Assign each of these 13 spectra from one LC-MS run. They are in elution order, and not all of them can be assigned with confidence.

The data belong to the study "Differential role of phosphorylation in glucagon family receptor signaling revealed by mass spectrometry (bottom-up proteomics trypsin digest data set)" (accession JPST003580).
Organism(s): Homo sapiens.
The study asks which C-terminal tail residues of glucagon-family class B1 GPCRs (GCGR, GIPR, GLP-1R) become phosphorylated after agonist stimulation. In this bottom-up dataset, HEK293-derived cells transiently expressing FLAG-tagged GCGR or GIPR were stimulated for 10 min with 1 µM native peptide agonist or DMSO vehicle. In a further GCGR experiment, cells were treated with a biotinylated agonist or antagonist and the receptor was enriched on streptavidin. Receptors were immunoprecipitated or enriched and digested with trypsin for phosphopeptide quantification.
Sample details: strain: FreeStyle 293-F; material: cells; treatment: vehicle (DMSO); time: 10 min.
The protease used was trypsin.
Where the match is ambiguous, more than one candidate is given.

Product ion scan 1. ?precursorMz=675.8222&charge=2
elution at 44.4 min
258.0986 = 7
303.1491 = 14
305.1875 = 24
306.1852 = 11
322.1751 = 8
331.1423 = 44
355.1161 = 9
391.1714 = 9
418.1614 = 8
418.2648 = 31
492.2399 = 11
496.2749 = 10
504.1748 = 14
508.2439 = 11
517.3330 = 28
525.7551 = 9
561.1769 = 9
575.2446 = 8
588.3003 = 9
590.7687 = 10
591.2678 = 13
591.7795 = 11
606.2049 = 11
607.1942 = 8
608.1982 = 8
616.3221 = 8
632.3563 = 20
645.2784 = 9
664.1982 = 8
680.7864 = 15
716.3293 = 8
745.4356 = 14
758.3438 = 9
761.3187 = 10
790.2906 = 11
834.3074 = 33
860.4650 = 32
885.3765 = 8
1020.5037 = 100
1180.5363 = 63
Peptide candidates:
1. (cam)-IC(cam)C(cam)DLDVLASK | fairly confident
Identified fragments:
- y3, 305.1875
- y4, 418.2648
- y5, 517.3330
- y6, 632.3563
- y7, 745.4356
- y8, 860.4650
- y9, 1020.5037
- y10, 1180.5363
- y10²⁺, 590.7687
- b2, 331.1423
- b4, 606.2049
- b6, 834.3074
- a2, 303.1491
- int(C(cam)DLD), 504.1748
- y10²⁺ iso1, 591.2678

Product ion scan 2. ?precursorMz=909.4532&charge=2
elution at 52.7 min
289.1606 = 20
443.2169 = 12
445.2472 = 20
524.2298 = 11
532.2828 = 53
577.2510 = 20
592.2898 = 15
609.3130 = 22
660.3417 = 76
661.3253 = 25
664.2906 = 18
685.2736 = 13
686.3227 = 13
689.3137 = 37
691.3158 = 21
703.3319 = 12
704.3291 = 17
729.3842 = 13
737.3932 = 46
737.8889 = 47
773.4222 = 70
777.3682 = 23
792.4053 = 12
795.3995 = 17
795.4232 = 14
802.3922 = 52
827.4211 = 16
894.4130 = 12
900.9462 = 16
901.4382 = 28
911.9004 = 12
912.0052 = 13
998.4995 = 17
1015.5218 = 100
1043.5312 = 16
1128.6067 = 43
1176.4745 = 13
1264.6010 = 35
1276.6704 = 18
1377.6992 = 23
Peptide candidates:
1. VEDPTFLNQLQSGVNR with an M+1 precursor | tentative
Identified fragments:
- y2, 289.1606
- y4, 445.2472
- y5, 532.2828
- y6, 660.3417
- y7, 773.4222
- y9, 1015.5218
- y10, 1128.6067
- y13²⁺, 737.3932
- b6, 689.3137
- b7, 802.3922
- y9-NH3, 998.4995
- b5-H2O, 524.2298
- y13²⁺ iso1, 737.8889

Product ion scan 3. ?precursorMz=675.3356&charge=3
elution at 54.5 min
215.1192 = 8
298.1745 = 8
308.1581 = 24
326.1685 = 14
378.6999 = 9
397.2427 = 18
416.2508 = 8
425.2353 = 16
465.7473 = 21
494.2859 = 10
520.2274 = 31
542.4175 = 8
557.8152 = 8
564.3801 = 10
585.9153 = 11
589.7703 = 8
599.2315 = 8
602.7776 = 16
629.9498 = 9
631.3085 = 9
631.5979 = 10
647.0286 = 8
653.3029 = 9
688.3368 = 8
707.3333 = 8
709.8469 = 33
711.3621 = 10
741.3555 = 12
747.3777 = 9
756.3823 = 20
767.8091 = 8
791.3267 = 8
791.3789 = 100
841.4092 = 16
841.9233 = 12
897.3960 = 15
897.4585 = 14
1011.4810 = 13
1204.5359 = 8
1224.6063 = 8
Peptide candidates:
1. ETLVYLTH(cam)LDYVDTER | tentative
Identified fragments:
- y4, 520.2274
- y7, 897.3960
- y9, 1204.5359
- y9²⁺, 602.7776
- y10²⁺, 653.3029
- y11²⁺, 709.8469
- y12²⁺, 791.3789
- y14²⁺, 897.4585
- b3-H2O, 326.1685
- b4-H2O, 425.2353
- b10-H2O, 1224.6063

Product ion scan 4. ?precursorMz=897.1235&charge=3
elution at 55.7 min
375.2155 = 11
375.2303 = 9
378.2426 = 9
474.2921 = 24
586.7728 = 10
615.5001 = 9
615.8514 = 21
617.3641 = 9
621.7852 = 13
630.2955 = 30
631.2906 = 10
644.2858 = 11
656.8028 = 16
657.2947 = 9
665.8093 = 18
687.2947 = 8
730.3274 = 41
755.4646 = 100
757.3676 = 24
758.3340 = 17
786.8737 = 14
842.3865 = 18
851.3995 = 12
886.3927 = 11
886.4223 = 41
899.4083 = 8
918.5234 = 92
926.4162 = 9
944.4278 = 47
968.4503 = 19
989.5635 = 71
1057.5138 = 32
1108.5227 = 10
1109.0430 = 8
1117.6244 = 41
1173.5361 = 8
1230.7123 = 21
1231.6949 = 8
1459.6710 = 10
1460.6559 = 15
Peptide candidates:
1. (cam)-KEEENASVIDSAELQAYPALVVEK | tentative
2. KE(cam)EENASVIDSAELQAYPALVVEK | doubtful
3. KEEE(cam)NASVIDSAELQAYPALVVEK | doubtful
4. KEE(cam)ENASVIDSAELQAYPALVVEK | doubtful
Identified fragments for the first candidate:
- y3, 375.2303
- y4, 474.2921
- y7, 755.4646
- y7²⁺, 378.2426
- y8, 918.5234
- y9, 989.5635
- y10, 1117.6244
- y11, 1230.7123
- y11²⁺, 615.8514
- b5, 687.2947
- b6, 758.3340
- b8, 944.4278
- b9, 1057.5138
- b10²⁺, 586.7728
- b11²⁺, 630.2955
- b12²⁺, 665.8093
- b13, 1459.6710
- b13²⁺, 730.3274
- b14²⁺, 786.8737
- b16²⁺, 886.4223
- b20²⁺, 1108.5227
- b8-H2O, 926.4162
- b11-NH3²⁺, 621.7852
- b12-H2O²⁺, 656.8028
- b12-NH3²⁺, 657.2947
- b15-NH3²⁺, 842.3865

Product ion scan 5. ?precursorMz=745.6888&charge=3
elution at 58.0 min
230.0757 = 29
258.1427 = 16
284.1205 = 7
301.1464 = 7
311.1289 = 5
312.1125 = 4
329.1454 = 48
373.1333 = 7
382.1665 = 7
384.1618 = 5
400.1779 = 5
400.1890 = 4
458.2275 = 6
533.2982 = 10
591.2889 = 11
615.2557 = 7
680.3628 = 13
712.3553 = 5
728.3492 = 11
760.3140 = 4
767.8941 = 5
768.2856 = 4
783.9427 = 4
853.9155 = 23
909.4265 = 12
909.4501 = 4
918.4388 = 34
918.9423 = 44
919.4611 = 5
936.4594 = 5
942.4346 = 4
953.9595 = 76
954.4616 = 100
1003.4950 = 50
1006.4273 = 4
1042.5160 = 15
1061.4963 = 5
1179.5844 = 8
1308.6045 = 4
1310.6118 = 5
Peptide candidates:
1. (cam)-GDVAEGDLIEHFSQFGTVEK | leaning
Identified fragments:
- y5, 533.2982
- y6, 680.3628
- y9, 1042.5160
- y10, 1179.5844
- y11, 1308.6045
- y13²⁺, 767.8941
- y15²⁺, 853.9155
- y16²⁺, 918.4388
- y17²⁺, 953.9595
- y18²⁺, 1003.4950
- b2, 230.0757
- b3, 329.1454
- b4, 400.1779
- y2-H2O, 258.1427
- y16-H2O²⁺, 909.4501
- b3-H2O, 311.1289
- b4-H2O, 382.1665
- b9-H2O, 909.4265
- a3, 301.1464
- int(AEGD), 373.1333
- y16²⁺ iso1, 918.9423
- y17²⁺ iso1, 954.4616

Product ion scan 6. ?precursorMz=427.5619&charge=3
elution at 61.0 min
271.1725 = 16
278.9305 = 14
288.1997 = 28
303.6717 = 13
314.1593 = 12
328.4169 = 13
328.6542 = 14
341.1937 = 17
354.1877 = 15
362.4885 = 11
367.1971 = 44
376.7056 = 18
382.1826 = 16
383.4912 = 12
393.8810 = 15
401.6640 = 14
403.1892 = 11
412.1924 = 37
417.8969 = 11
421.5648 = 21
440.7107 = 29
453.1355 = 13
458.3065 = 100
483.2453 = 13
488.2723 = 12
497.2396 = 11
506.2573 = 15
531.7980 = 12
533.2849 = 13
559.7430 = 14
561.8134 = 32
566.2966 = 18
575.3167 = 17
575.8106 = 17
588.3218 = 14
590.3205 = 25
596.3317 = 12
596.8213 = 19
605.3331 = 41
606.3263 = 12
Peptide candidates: none found

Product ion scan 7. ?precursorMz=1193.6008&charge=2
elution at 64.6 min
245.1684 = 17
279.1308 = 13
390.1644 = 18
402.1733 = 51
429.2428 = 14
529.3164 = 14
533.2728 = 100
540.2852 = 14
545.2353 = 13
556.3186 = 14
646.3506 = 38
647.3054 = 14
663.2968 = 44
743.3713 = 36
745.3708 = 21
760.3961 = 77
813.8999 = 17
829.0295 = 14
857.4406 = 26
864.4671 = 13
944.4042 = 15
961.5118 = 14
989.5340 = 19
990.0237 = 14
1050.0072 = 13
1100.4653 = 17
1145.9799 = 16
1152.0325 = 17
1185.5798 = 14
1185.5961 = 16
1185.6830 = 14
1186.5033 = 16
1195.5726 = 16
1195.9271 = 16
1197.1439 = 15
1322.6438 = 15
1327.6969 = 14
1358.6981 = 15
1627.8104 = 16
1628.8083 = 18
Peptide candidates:
1. NFSAIINPPQAC(cam)ILAIGASE(cam)DK | doubtful
2. NFSAIINPPQAC(cam)ILAIGASED(cam)K | doubtful
Identified fragments for the first candidate:
- y6, 663.2968
- y15²⁺, 813.8999
- b5, 533.2728
- b6, 646.3506
- b7, 760.3961
- b8, 857.4406
- b4-H2O, 402.1733
- b7-NH3, 743.3713

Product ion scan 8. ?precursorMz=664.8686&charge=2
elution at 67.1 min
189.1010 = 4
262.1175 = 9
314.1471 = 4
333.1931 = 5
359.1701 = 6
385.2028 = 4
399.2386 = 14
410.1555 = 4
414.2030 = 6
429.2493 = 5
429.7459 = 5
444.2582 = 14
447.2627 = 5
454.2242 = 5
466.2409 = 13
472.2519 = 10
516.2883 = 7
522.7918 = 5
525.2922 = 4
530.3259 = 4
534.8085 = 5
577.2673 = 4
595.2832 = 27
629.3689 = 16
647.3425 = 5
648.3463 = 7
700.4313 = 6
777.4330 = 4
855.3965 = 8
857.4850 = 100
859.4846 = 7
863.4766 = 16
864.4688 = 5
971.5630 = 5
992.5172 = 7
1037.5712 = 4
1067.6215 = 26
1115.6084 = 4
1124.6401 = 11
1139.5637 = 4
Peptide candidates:
1. (cam)-FGPIPLGSLGWK | fairly confident
Identified fragments:
- y2, 333.1931
- y6, 647.3425
- y8, 857.4850
- y8²⁺, 429.2493
- y10, 1067.6215
- y11, 1124.6401
- b2, 262.1175
- b3, 359.1701
- b4, 472.2519
- a4, 444.2582

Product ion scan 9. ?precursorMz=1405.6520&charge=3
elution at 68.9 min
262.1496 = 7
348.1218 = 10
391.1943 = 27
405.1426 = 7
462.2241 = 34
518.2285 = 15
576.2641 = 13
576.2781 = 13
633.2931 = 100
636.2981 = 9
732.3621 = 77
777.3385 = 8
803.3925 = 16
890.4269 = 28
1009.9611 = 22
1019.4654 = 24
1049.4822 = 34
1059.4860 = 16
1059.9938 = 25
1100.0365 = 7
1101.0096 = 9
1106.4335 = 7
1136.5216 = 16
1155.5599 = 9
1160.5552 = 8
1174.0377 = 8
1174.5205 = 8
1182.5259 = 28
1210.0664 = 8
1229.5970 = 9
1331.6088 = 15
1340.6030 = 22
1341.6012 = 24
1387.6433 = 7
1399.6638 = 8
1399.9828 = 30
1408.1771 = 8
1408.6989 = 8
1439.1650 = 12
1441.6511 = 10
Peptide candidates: not identified

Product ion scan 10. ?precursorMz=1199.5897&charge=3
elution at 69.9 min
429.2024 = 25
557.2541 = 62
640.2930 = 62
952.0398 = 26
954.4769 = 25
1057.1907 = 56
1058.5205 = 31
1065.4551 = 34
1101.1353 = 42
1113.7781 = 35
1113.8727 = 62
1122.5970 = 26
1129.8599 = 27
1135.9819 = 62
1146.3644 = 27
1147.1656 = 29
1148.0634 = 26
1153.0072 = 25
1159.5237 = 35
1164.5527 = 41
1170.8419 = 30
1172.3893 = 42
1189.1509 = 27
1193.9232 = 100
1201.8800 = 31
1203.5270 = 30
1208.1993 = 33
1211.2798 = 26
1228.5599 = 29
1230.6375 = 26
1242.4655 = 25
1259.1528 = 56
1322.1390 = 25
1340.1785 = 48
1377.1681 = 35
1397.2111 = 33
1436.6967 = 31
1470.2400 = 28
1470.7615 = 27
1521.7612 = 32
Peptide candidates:
1. EEAVQTFNYLC(cam)DLIESNH(cam)PIVLGPNNTNLPK | doubtful
2. EEAVQTFNYLC(cam)DLIE(cam)SNHPIVLGPNNTNLPK | doubtful
Identified fragments for the first candidate:
- y25²⁺, 1470.2400
- b4, 429.2024
- b5, 557.2541
- b19²⁺, 1159.5237
- b22²⁺, 1322.1390
- b6-H2O, 640.2930
- b9-NH3, 1065.4551
- precursor-NH3³⁺, 1193.9232

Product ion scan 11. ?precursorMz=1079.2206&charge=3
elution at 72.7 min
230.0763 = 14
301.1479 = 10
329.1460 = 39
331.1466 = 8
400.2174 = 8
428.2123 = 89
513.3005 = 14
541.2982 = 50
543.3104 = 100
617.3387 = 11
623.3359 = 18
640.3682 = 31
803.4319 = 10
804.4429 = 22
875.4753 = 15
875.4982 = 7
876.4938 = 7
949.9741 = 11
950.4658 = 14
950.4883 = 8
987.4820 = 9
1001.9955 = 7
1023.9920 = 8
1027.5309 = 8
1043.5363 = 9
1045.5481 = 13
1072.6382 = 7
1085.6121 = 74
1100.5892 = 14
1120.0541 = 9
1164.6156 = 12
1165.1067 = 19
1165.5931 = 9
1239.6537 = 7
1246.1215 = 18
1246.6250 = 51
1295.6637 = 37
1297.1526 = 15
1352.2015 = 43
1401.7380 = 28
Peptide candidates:
1. DNVVIVYELLEEM(cam)LDNGFPLATESNILK | doubtful
2. DNVVIVYELLE(cam)EMLDNGFPLATESNILK | doubtful
3. DNVVIVYELLEE(cam)MLDNGFPLATESNILK | doubtful
4. DNVVIVYELLEEMLD(cam)NGFPLATESNILK | doubtful
Identified fragments for the first candidate:
- y7, 804.4429
- y8, 875.4753
- y10, 1085.6121
- y10²⁺, 543.3104
- b2, 230.0763
- b3, 329.1460
- b4, 428.2123
- b5, 541.2982
- b6, 640.3682
- b7, 803.4319
- b9, 1045.5481
- b6-NH3, 623.3359
- b9-H2O, 1027.5309
- a3, 301.1479
- a4, 400.2174
- a5, 513.3005

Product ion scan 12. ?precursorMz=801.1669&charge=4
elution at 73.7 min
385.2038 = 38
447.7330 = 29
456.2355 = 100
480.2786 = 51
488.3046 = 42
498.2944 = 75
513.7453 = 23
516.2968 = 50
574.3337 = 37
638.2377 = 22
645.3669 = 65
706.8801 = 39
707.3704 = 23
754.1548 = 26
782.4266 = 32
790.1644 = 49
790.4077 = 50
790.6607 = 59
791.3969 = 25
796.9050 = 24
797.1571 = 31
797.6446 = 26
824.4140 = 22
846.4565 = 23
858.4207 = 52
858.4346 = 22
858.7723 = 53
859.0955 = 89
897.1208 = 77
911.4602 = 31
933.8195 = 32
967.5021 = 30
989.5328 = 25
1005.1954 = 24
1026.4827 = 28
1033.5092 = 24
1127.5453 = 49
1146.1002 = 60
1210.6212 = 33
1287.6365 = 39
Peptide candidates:
1. STLTLIPLLGVHEVVFAFVTDEHAQGTLR plus a calcium ion in place of two protons (+37.947 Da), site not determined | tentative
Identified fragments:
- y5, 574.3337
- y6, 645.3669
- y7, 782.4266
- y8, 911.4602
- y8²⁺, 456.2355
- y9, 1026.4827
- y9²⁺, 513.7453
- y10, 1127.5453
- y23³⁺, 858.4346
- y25³⁺, 933.8195
- y26³⁺, 967.5021
- y27³⁺, 1005.1954
- b5, 516.2968
- b13²⁺, 706.8801
- b21²⁺, 1146.1002
- b22²⁺, 1210.6212
- y8-NH3²⁺, 447.7330
- b4-H2O, 385.2038
- b5-H2O, 498.2944
- a5, 488.3046
- precursor-NH3⁴⁺, 796.9050
- precursor-NH3⁴⁺ iso1, 797.1571
- y23³⁺ iso1, 858.7723

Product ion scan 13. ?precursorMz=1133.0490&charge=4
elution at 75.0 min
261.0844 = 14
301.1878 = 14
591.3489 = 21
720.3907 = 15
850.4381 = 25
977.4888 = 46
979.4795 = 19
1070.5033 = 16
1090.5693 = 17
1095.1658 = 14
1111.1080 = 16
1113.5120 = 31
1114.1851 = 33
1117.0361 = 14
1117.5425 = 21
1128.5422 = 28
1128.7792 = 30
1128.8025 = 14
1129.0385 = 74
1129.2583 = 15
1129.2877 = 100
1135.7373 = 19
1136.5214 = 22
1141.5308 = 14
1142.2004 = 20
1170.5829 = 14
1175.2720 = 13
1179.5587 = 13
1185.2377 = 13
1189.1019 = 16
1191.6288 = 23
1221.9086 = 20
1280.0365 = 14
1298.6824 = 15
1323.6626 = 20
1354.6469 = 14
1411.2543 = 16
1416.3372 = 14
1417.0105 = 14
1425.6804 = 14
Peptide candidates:
1. QGVDADINGLRQVLDNLTMEKSDLEM(diox)QYETLQEELM(ox)ALK | doubtful
2. QGVDADINGLRQVLDNLTM(diox)EKSDLEMQYETLQEELM(ox)ALK | doubtful
Identified fragments for the first candidate:
- y5, 591.3489
- y6, 720.3907
- y8, 977.4888
- y9, 1090.5693
- y10, 1191.6288
- b28³⁺, 1070.5033
- b29³⁺, 1113.5120
- precursor-CH4SO⁴⁺, 1117.0361
- precursor-H2O⁴⁺, 1128.5422
- precursor-NH3⁴⁺, 1128.7792
- precursor-H2O⁴⁺ iso1, 1128.8025
- precursor-NH3⁴⁺ iso1, 1129.0385
- precursor-NH3⁴⁺ iso2, 1129.2877